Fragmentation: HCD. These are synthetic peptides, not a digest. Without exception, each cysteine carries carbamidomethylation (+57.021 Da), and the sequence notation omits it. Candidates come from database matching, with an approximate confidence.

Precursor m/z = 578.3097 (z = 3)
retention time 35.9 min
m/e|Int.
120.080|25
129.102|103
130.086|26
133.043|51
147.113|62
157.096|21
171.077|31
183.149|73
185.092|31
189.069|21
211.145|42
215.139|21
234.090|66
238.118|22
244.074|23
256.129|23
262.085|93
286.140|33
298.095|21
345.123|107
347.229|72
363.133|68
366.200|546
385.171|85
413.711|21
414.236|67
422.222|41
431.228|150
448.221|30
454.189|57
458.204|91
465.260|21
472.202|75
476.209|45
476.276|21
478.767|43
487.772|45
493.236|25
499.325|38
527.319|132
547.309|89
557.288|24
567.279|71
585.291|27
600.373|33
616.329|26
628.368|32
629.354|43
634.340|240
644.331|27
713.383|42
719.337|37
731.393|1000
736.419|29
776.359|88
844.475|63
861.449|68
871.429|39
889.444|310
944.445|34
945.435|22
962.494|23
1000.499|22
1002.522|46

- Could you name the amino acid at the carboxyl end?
  Lysine (K).

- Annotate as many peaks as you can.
  147.113 [y1 +K], 347.229 [y3 +SI], 476.276 [y4 +E], 547.309 [y5 +A], 634.340 [y6 +S], 731.393 [y7 +P], 366.200 [y7^2], 844.475 [y8 +L], 629.354 [y12^2], 736.419 [y14^2 +TI], 262.085 [b2 +CT], 363.133 [b3 +T], 719.337 [b6 +IKD], 776.359 [b7 +G], 889.444 [b8 +L], 1002.522 [b9 +L], 129.102 [y1-18], 130.086 [y1-17], 616.329 [y6-18], 713.383 [y7-18], 244.074 [b2-18], 345.123 [b3-18], 458.204 [b4-18], 871.429 [b8-18], 585.291 [b11-17^2], 133.043 [a1], 234.090 [a2], 861.449 [a8], 157.096 [PS-28 internal], 183.149 [LP-28 internal], 185.092 [PS internal], 211.145 [LP internal], 215.139 [TI internal], 238.118 [PSA-18 internal], 256.129 [PSA internal], 286.140 [DGL internal], 385.171 [PSAE internal], 414.236 [IKDG internal], 472.202 [PSAES internal]

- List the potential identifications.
  CTTIKDGLLPSAESIK (firm, 99%)